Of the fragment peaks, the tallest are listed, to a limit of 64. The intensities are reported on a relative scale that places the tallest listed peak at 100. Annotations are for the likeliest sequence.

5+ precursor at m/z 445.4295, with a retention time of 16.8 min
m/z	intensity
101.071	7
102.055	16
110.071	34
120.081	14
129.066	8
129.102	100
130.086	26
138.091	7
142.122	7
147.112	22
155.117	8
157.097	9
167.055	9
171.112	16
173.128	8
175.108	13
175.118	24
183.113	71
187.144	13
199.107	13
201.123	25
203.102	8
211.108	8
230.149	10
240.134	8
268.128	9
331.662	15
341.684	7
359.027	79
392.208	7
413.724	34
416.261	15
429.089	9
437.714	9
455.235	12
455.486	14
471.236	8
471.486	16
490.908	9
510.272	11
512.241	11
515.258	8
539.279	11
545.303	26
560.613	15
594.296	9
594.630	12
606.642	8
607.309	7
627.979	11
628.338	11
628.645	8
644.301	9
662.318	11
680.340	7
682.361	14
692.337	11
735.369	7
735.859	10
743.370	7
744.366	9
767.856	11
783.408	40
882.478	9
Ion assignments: y1 +R 175.118, y3 +QI 416.261, y4 +E 545.303, y5 +H 682.361, y5++ 341.684, y6 +T 783.408, y6++ 392.208, y7 +V 882.478, y8++ +H 510.272, y13+++ 560.613, y14+++ +T 594.296, y15+++ +T 627.979, y12-NH3++ 767.856, b2-H2O 211.108, b11-H2O++ 662.318, a1 102.055, a2 201.123, imm. Q 101.071, imm. H 110.071, y14+++ 13C 594.630
Peptide call: EVITTKQEQM[Oxidation]HVTHEQIR
How sure: confident, 99%
Close rivals: none found
Elemental formula: C93H155N29O32S; Calculated monoisotopic mass: 2222.1114 Da; Share of listed intensity explained: 31%; Backbone bonds with an ion: 10 of 17; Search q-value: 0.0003; Taxon: Homo sapiens; Precursor neutral mass: 2222.111 Da; Stretches of unproven order: E1-I3, K6-M10, Q16-I17

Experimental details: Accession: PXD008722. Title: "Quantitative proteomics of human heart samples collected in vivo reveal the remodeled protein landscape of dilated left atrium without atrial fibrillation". The sample is from Homo sapiens. The sample: material: right atrium biopsy; clinical group: mitral valve regurgitation; fraction: 12. Peptides were produced with trypsin as the protease. Fragmentation was carried out by HCD, with Q Exactive as the instrument.